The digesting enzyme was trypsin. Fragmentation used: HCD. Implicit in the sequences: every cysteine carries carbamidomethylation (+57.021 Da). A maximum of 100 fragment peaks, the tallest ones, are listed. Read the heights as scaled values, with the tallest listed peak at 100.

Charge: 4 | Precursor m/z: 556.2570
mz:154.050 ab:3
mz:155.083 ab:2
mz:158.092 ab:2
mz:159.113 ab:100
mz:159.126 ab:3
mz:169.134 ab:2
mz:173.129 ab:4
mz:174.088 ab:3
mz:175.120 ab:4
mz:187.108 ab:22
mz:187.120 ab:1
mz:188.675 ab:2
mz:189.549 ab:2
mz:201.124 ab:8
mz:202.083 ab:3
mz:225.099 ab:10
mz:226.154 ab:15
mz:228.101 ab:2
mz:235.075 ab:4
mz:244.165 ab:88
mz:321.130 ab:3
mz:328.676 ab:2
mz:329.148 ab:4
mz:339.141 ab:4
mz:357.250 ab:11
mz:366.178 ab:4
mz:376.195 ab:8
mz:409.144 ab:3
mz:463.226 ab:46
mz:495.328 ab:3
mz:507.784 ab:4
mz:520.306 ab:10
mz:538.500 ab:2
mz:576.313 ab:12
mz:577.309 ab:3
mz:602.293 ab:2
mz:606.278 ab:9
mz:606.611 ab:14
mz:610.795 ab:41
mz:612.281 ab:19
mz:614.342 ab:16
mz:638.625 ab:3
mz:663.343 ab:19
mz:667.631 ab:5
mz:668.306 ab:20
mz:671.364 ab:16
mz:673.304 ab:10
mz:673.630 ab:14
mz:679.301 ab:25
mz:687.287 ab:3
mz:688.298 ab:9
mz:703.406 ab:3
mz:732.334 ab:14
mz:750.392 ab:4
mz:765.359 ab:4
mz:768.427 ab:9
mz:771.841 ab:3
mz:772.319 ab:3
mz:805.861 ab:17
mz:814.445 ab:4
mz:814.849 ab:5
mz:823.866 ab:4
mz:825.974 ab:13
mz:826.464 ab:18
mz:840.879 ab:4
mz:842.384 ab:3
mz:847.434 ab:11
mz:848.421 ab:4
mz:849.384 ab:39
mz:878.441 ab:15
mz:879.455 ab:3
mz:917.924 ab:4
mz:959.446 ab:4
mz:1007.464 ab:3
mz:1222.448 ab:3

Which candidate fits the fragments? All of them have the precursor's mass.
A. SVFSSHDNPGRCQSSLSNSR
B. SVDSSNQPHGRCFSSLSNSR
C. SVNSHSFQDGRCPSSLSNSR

C fits best.

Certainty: 99%
Identified fragments:
* 159.113 = a2
* 463.226 = y4
* 610.795 = y11++
* 849.384 = y15++
* 679.301 = y18+++
* 187.108 = b2
* 668.306 = y12++
* 612.281 = b6
* 663.343 = y6
* 805.861 = y14++
* 732.334 = y13++
* 576.313 = y5
* 847.434 = y8
* 225.099 = internal SH
* 688.298 = b12++
* 201.124 = internal SL
* 376.195 = y3
* 814.849 = b15-H2O++
* 840.879 = y15-NH3++
* 175.120 = y1
* 339.141 = internal NSH
* 917.924 = y16++
* 823.866 = b15++
* 173.129 = internal SL-CO
* 1007.464 = y9
* 202.083 = internal NS
* 174.088 = internal NS-CO
* 321.130 = internal NSH-H2O
* 158.092 = y1-NH3